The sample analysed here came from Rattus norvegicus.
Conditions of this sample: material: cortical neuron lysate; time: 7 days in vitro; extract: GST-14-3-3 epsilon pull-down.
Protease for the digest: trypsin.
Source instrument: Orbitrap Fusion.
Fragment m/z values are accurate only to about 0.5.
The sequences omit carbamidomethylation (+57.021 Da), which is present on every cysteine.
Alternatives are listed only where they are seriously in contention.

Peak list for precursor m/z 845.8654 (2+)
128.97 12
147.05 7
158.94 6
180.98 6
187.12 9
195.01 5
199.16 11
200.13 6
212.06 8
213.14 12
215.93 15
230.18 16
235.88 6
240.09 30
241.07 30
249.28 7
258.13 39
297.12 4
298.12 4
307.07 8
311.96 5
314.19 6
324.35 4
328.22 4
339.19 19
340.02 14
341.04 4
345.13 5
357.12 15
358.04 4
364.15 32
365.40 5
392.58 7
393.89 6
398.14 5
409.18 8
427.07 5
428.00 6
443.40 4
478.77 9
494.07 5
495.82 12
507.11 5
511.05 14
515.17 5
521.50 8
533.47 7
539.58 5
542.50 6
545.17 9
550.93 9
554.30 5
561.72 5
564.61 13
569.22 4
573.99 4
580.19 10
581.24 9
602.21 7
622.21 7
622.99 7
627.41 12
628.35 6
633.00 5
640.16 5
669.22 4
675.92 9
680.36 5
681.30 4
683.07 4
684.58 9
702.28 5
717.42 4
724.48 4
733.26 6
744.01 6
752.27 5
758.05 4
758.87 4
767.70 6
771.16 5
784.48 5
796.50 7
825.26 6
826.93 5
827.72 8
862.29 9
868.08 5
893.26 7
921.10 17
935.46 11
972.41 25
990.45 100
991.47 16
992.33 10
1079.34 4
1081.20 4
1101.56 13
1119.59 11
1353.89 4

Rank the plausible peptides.
QEVSQEPPDTTDGCK
Match probability: 99%

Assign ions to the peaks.
y1 147.05, a2 230.18, b2-H2O 240.09, b2 258.13, y2 307.07, b3-H2O 339.19, b3 357.12, b3 iso1 358.04, y3 364.15, y9++ 495.82, b5-H2O 554.30, y5 580.19, y6 681.30, y9-H2O 972.41, y9 990.45, y9 iso1 991.47, y10 1119.59

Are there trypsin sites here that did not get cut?
No missed sites.

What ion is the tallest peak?
m/z 990.45 is assigned as y9, that is, the last 9 residues (PPDTTDGCK), charge 1+.